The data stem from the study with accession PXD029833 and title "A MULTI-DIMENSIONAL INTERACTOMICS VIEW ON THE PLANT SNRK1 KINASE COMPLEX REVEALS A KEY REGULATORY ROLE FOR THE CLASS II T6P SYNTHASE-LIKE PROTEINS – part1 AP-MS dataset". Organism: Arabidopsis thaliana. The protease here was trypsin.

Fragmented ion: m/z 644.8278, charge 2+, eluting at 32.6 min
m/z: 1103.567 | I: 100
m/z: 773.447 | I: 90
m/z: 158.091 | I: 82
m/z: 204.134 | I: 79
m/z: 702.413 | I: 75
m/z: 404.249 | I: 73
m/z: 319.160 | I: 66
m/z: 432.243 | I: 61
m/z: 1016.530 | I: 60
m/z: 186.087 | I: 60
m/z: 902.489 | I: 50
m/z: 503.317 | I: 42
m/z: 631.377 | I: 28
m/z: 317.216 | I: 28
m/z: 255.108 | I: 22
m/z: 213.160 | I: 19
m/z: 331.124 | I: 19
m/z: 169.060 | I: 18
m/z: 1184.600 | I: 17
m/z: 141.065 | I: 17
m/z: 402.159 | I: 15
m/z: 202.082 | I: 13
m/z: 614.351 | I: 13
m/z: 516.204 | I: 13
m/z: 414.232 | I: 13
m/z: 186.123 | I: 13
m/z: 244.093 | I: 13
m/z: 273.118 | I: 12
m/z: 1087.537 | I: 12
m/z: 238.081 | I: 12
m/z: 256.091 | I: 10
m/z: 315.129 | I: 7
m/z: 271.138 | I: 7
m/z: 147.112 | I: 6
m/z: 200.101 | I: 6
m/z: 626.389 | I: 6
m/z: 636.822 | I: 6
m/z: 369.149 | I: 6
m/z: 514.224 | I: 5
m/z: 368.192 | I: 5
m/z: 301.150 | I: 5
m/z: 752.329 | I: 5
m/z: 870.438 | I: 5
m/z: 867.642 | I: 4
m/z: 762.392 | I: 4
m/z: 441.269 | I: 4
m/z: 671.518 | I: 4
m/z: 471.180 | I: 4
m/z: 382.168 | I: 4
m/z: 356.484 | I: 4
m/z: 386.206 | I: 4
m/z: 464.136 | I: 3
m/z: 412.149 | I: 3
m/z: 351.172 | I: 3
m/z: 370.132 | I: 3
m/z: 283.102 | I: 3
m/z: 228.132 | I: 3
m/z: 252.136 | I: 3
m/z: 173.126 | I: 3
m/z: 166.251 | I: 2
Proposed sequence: NASNEAAQVSIGK
Chance of being right: 0.99
PTMs: none; Calculated mass: 1287.6419 Da; Precursor error: -0.7 ppm
Peak annotations: y11 1103.567, y8 773.447, a2 158.091, y2 204.134, y7 702.413, y4 404.249, y10 1016.530, b2 186.087, y9 902.489, y5 503.317, y6 631.377, y3 317.216, b3-H2O 255.108, int(SNE) 331.124, b2-NH3 169.060, int(ASNE) 402.159, int(SN) 202.082, y6-NH3 614.351, b5 516.204, y2-H2O 186.123, int(NE) 244.093, b3 273.118, b3-NH3 256.091, int(NEA) 315.129, int(AAQ) 271.138, y1 147.112, int(AQ) 200.101, b4-H2O 369.149, b4-NH3 370.132, int(QV) 228.132